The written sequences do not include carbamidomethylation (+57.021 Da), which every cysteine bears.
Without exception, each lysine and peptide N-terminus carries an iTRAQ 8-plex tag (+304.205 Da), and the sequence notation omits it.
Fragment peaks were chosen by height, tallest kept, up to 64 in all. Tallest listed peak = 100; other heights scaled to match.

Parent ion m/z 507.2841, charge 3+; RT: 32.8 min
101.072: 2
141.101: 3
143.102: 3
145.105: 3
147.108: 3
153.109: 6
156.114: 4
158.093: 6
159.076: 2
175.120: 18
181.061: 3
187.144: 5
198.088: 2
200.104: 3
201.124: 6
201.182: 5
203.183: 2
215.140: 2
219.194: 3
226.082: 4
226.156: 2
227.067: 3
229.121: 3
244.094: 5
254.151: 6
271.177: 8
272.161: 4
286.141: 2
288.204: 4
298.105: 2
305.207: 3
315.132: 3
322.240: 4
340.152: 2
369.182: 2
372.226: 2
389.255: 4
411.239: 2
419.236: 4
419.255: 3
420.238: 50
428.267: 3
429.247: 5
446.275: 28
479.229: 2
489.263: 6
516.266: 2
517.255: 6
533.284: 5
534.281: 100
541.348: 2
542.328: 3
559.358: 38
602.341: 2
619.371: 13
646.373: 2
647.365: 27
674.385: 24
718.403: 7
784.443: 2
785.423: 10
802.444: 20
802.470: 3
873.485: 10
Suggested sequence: DNLAQDLGTLR, probability 99%
Theoretical neutral mass: 1518.8309 Da; Precursor mass error: -0.3 ppm; Bonds covered: 10 of 10; Species: Felis catus
Fragment assignments:
101.072  imm Q
158.093  y1-NH3
159.076  internal GT
175.120  y1
187.144  internal TL-CO
200.104  internal AQ
201.124  internal DL-CO
215.140  internal TL
229.121  internal DL
244.094  internal QD
254.151  internal LGT-H2O
271.177  y2-NH3
272.161  internal LGT
286.141  internal DLG
288.204  y2
315.132  internal AQD
372.226  y3-NH3
389.255  y3
420.238  b1
428.267  y4-H2O
429.247  y4-NH3
446.275  y4
516.266  b2-H2O
517.255  b2-NH3
534.281  b2
541.348  y5-H2O
542.328  y5-NH3
559.358  y5
619.371  a3
647.365  b3
674.385  y6
718.403  b4
784.443  y7-H2O
785.423  y7-NH3
802.444  y7
873.485  y8

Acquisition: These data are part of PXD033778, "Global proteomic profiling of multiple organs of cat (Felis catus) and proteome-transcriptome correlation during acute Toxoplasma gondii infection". Sample species: Felis catus. Recorded for this sample: time: 7 days post-infection. The peptides come from proteins digested with trypsin. Instrument = TripleTOF 5600.